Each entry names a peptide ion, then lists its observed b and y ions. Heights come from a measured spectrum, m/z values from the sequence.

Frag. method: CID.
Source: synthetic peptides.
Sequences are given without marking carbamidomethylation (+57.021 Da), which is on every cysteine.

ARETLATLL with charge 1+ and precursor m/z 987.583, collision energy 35
346.234 1 y3
357.188 9 b3
417.271 1 y4
458.236 9 b4
530.355 2 y5
571.320 11 b5
631.403 2 y6
642.357 23 b6
743.405 34 b7
760.445 1 y7
856.489 100 b8
916.546 7 y8

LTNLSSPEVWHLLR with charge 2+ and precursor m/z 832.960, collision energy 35
288.203 3 y2
329.182 9 b3
401.287 7 y3
442.266 7 b4
525.298 2 y8^2
529.298 5 b5
538.346 22 y4
568.814 4 y9^2
612.330 5 y10^2
616.330 6 b6
668.872 6 y11^2
713.383 1 b7
724.425 31 y5
725.894 29 y12^2
776.418 10 y13^2
823.494 20 y6
842.425 1 b8
941.494 5 b9
952.536 3 y7
1049.589 100 y8
1127.573 4 b10
1136.621 52 y9
1223.653 55 y10
1264.632 7 b11
1336.737 5 y11
1377.716 5 b12
1450.780 2 y12
1490.800 7 b13

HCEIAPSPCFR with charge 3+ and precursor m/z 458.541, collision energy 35
175.119 10 y1
214.073 2 b3^2
270.615 8 b4^2
290.139 15 y4^2
298.097 2 b2
306.134 27 b5^2
322.187 2 y2
354.660 3 b6^2
382.181 100 y6^2
398.176 14 b7^2
417.700 4 y7^2
446.703 17 b8^2
474.242 12 y8^2
482.218 3 y3
540.224 26 b4
579.271 20 y4
600.252 6 b10^2
611.261 95 b5
618.779 1 y10^2
666.303 2 y5
708.313 1 b6
763.356 17 y6
795.345 4 b7
834.393 1 y7
892.398 1 b8